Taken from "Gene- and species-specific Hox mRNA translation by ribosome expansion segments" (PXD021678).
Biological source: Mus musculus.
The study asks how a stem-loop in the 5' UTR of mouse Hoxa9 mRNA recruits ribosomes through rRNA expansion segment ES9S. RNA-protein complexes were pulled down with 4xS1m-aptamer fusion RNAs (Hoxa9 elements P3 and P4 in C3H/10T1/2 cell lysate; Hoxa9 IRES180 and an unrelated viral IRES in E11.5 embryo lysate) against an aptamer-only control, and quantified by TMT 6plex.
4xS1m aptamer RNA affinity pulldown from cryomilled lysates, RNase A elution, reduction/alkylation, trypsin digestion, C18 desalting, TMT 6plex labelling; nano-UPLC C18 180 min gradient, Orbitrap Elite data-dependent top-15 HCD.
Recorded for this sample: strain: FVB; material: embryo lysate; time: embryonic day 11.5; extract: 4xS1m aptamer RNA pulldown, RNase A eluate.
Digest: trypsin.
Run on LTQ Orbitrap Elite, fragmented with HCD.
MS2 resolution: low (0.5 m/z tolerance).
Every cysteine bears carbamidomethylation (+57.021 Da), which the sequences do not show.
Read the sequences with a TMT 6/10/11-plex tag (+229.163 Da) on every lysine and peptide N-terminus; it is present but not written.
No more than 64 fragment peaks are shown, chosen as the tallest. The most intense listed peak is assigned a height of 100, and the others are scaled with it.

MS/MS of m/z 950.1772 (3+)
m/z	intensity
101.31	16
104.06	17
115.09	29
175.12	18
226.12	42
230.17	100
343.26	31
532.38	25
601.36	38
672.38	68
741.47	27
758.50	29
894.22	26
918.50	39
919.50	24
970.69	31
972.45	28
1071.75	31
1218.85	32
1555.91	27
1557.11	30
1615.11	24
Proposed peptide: IEEAMDGSETPQLFTVLPEKR
Confidence in the match: secure, 99%
Theoretical neutral mass: 2847.5094 Da
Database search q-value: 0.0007
Protein match: Splicing factor 3B subunit 2 (Sf3b2, Q3UJB0)
Residues: 754-774
Taxon: Mus musculus
Fragment ions: {"b4": 672.38, "b6": 918.50, "b3": 601.36, "y8": 1218.85, "y6": 970.69, "b1": 343.26, "y7": 1071.75, "y11": 1557.11, "y4": 758.50, "y4-NH3": 741.47, "y13^2": 894.22, "y2": 532.38, "b6 iso1": 919.50, "y1": 175.12, "immonium M": 104.06}